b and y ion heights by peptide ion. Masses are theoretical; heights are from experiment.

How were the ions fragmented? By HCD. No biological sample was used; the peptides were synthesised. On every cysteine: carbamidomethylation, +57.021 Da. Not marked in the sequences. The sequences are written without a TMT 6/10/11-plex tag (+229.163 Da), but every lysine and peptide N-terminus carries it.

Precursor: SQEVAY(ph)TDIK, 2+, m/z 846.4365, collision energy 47
317.202=0.62(b1+)  376.276=0.55(y1+)  445.261=0.49(b2+)  489.360=0.48(y2+)  574.303=1.00(b3+)  604.387=0.07(y3+)  673.372=0.36(b4+)  705.434=0.05(y4+)  744.409=0.20(b5+)  987.439=0.02(b6+)

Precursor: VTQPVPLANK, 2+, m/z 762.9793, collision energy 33
329.239=0.42(b1+)  376.276=0.17(y1+)  386.250=0.08(y5++)  430.286=0.29(b2+)  484.311=0.02(y7++)  490.319=0.17(y2+)  558.345=0.66(b3+)  561.356=0.17(y3+)  655.398=0.09(b4+)  674.440=0.02(y4+)
771.493=1.00(y5+)  870.561=0.05(y6+)  964.603=0.05(b7+)  967.614=0.64(y7+)  1035.640=0.05(b8+)  1095.672=0.06(y8+)  1149.683=0.04(b9+)  1196.720=0.19(y9+)

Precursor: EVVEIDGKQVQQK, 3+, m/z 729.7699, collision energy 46
359.213=1.00(b1+)  376.276=0.28(y1+)  458.281=0.52(b2+)  504.334=0.15(y2+)  557.350=0.26(b3+)  632.393=0.12(y3+)  637.403=0.05(y7++)  664.895=0.04(b8++)  686.392=0.31(b4+)  728.924=0.03(b9++)
731.461=0.08(y4+)  799.476=0.06(b5+)  859.520=0.04(y5+)  914.503=0.12(b6+)  971.525=0.04(b7+)

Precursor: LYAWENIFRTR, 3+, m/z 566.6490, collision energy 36
175.119=0.41(y1+)  216.638=0.03(y3++)  276.167=0.16(y2+)  290.172=0.07(y4++)  343.254=0.31(b1+)  346.714=0.09(y5++)  403.735=0.69(y6++)  432.268=0.04(y3+)  468.257=0.06(y7++)  506.318=0.42(b2+)
577.355=1.00(b3+)  579.336=0.15(y4+)  596.815=0.12(y9++)  678.346=0.31(y10++)  692.420=0.04(y5+)  711.890=0.09(b9++)  762.414=0.13(b10++)  763.434=0.51(b4+)  806.463=0.09(y6+)  892.477=0.33(b5+)
935.506=0.06(y7+)  1006.520=0.21(b6+)  1119.604=0.03(b7+)  1121.585=0.03(y8+)  1192.622=0.02(y9+)  1266.672=0.01(b8+)

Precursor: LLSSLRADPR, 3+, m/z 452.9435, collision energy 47
175.119=0.83(y1+)  272.172=1.00(y2+)  343.254=0.17(b1+)  450.297=0.07(b6++)  456.338=0.11(b2+)  543.370=0.08(b3+)  630.402=0.09(b4+)  743.486=0.02(b5+)

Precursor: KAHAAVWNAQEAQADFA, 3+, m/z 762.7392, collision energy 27
237.123=0.44(y2+)  352.150=0.05(y3+)  398.266=0.06(b3++)  423.187=0.05(y4+)  433.784=0.06(b4++)  469.303=0.17(b5++)  518.837=0.39(b6++)  551.246=0.07(y5+)  587.428=0.05(b1+)  611.877=0.23(b7++)
668.898=0.66(b8++)  704.417=0.78(b9++)  768.446=0.85(b10++)  795.524=0.03(b3+)  832.967=1.00(b11++)  866.561=0.04(b4+)  868.486=0.63(b12++)  932.515=0.26(b13++)  968.034=0.11(b14++)  1025.547=0.27(b15++)
1036.667=0.05(b6+)

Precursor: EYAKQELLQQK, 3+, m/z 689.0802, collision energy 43
359.213=0.83(b1+)  376.276=0.80(y1+)  475.789=0.26(b4++)  504.334=0.52(y2+)  522.276=0.43(b2+)  539.818=0.29(b5++)  593.313=0.35(b3+)  604.340=1.00(b6++)  632.393=0.41(y3+)  660.882=0.40(b7++)
717.424=0.17(b8++)  736.964=0.06(y8++)  745.477=0.32(y4+)  781.453=0.09(b9++)  858.561=0.14(y5+)  950.571=0.05(b4+)  987.604=0.09(y6+)  1078.630=0.09(b5+)  1115.662=0.06(y7+)  1207.672=0.13(b6+)

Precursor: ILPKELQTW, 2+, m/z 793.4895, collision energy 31
205.097=0.05(y1+)  306.145=0.07(y2+)  343.254=0.60(b1+)  434.203=0.01(y3+)  455.828=0.07(b4++)  456.338=0.63(b2+)  520.349=0.35(b5++)  553.391=0.01(b3+)  565.824=0.02(y7++)  576.891=0.33(b6++)
622.366=0.02(y8++)  640.921=1.00(b7++)  691.445=0.63(b8++)  910.649=0.02(b4+)  1033.588=0.03(y6+)  1039.692=0.07(b5+)  1130.641=0.58(y7+)  1152.776=0.05(b6+)  1243.725=0.35(y8+)  1280.834=0.04(b7+)

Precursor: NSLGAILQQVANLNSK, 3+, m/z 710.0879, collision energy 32
376.276=0.48(y1+)  463.308=0.27(y2+)  487.795=0.05(y7++)  544.329=0.06(b3+)  577.351=0.63(y3+)  672.388=0.48(b5+)  690.435=0.16(y4+)  785.472=1.00(b6+)  804.478=0.38(y5+)  875.515=0.58(y6+)
898.556=0.55(b7+)  974.583=0.25(y7+)  1026.615=0.27(b8+)  1102.642=0.11(y8+)  1154.673=0.13(b9+)  1253.741=0.06(b10+)

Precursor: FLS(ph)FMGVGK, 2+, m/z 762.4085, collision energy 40
376.276=0.33(y1+)  377.239=1.00(b1+)  433.297=0.74(y2+)  490.323=0.38(b2+)  532.366=0.13(y3+)  589.387=0.59(y4+)  720.428=0.31(y5+)  867.496=0.23(y6+)